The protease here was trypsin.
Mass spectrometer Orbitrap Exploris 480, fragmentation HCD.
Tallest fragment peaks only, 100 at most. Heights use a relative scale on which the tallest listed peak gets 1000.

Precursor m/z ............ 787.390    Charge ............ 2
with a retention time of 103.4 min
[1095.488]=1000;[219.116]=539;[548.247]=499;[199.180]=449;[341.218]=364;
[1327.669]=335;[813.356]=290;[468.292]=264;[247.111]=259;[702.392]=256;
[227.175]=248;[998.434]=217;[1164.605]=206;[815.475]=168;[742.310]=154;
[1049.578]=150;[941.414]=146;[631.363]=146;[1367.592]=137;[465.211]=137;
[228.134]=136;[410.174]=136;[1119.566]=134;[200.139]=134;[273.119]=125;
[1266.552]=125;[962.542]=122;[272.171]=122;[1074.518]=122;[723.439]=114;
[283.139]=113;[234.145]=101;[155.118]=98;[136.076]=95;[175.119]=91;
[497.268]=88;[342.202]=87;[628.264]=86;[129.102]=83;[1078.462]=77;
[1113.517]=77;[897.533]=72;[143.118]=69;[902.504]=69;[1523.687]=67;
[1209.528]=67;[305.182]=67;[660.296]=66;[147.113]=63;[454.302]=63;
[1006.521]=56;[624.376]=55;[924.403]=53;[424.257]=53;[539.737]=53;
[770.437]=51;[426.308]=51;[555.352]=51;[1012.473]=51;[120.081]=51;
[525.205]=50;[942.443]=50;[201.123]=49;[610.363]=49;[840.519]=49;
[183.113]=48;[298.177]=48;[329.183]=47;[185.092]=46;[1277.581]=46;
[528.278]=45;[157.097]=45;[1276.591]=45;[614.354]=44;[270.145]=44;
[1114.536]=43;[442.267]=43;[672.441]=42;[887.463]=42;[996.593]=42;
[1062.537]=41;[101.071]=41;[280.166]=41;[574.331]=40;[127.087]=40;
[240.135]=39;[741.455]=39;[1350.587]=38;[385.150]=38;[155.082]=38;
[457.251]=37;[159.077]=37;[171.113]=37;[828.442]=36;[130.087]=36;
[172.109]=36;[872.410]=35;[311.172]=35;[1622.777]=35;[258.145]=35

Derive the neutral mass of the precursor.
1572.765 Da; that is (m/z − 1.00728) times 2.

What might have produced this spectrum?
M(ox)VYDSFIAYPVPR, confident

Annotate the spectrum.
120.08 → immonium F
136.08 → immonium Y
175.12 → y1
183.11 → b2-64
219.12 → a2
247.11 → b2
272.17 → y2
410.17 → b3
468.29 → y4
525.21 → b4
702.39 → y6
815.48 → y7
962.54 → y8
1049.58 → y9
1164.61 → y10
1327.67 → y11

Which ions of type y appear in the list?
y1, y2, y4, y6, y7, y8, y9, y10 and y11.

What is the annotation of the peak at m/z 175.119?
m/z 175.119 is y1: the last residue (R), charge 1+.